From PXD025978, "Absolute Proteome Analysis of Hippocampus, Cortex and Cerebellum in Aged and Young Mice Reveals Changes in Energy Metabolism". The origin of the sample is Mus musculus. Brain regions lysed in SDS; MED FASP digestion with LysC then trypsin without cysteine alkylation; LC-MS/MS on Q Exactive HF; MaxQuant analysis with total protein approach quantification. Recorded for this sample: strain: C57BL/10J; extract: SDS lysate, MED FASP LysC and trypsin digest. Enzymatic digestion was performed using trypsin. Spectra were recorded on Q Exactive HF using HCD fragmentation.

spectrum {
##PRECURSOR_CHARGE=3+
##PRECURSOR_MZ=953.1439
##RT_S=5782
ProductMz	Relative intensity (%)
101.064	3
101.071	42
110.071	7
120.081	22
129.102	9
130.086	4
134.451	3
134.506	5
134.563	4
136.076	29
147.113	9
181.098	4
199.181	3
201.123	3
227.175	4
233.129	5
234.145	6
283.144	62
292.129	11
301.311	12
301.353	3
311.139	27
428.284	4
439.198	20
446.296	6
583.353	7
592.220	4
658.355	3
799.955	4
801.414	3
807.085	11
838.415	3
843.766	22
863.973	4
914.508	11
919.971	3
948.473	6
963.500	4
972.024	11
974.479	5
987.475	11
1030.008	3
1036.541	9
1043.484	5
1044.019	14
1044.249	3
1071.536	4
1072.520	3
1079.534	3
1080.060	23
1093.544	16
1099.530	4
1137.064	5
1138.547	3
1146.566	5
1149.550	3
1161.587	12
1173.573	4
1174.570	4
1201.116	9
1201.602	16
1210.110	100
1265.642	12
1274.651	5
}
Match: FYQPYSEDTQQQIIRETFHLVSK
P(correct): 99%
Mods: none | Formula: C130H193N33O40 | Theoretical neutral mass: 2856.4083 Da | Error: +0.6 ppm | Intensity explained: 73% | Bond coverage: 13 of 22 | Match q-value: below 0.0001 | Protein match: AP-3 complex subunit sigma-1 (Ap3s1, Q9DCR2) | Location: 19-41 | Species: Mus musculus | Neutral mass: 2856.410 Da | Stretches of unproven order: F1-Y2, Q11-F18, L20-V21
What each peak is: 147.11 -> y1 | 234.15 -> y2 | 446.30 -> y4 | 583.35 -> y5 | 799.96 -> y13^2 | 863.97 -> y14^2 | 914.51 -> y15^2 | 972.02 -> y16^2 | 1036.54 -> y17^2 | 1080.06 -> y18^2 | 1161.59 -> y19^2 | 1210.11 -> y20^2 | 807.09 -> y20^3 | 311.14 -> b2 | 439.20 -> b3 | 129.10 -> y1-H2O | 130.09 -> y1-NH3 | 428.28 -> y4-H2O | 963.50 -> y16-NH3^2 | 1071.54 -> y18-NH3^2 | 1201.12 -> y20-H2O^2 | 1201.60 -> y20-NH3^2 | 1265.64 -> y21-NH3^2 | 283.14 -> a2 | 199.18 -> internal II-CO | 227.18 -> internal II | 292.13 -> internal YQ | 101.07 -> imm. Q | 110.07 -> imm. H | 120.08 -> imm. F | 136.08 -> imm. Y